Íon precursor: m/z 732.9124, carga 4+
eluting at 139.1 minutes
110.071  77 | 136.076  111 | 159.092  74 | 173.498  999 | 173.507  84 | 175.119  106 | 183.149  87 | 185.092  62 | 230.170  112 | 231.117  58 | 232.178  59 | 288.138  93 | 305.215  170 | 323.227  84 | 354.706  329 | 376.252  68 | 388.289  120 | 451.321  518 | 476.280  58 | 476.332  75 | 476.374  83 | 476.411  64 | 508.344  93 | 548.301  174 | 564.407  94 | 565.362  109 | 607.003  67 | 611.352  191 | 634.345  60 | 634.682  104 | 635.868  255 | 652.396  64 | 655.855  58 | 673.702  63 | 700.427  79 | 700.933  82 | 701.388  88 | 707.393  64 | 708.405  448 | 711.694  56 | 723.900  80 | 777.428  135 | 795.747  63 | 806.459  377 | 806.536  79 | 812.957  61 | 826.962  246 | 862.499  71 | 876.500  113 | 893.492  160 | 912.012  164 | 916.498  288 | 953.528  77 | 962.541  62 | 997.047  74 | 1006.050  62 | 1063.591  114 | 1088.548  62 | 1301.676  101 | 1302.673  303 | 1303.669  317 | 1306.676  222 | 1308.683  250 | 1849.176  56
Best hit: MERPGPGIK[TMTpro]PGEVVATSPLPC[Carbamidomethyl]K[TMTpro] (confidence 0.90)
Modifications: a TMTpro tag on K9, carbamidomethylation on C21 and a TMTpro tag on K22
Chemical formula: C117[13C]14H220N30[15N]4O36S2
Precursor mass error: -0.6 ppm
Share of listed intensity explained: 31%
Bond coverage: 10 of 21
Neutral mass: 2927.620 Da
Peak annotations: y1 (451.321) | y2 (611.352) | y3 (708.405) | y3++ (354.706) | b9++ (635.868) | b12++ (777.428) | b13++ (826.962) | b14++ (876.500) | b15++ (912.012) | b16++ (962.541) | b17++ (1006.050) | b16-H2O++ (953.528) | b17-H2O++ (997.047) | tag ion (305.215)

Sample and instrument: The sample originates from Mus musculus. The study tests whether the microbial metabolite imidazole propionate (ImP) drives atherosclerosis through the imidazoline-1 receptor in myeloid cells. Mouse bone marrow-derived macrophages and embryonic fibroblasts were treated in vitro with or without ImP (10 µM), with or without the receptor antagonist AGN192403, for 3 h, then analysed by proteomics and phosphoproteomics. Digested with trypsin. Instrument: Orbitrap Fusion; fragmentation: HCD.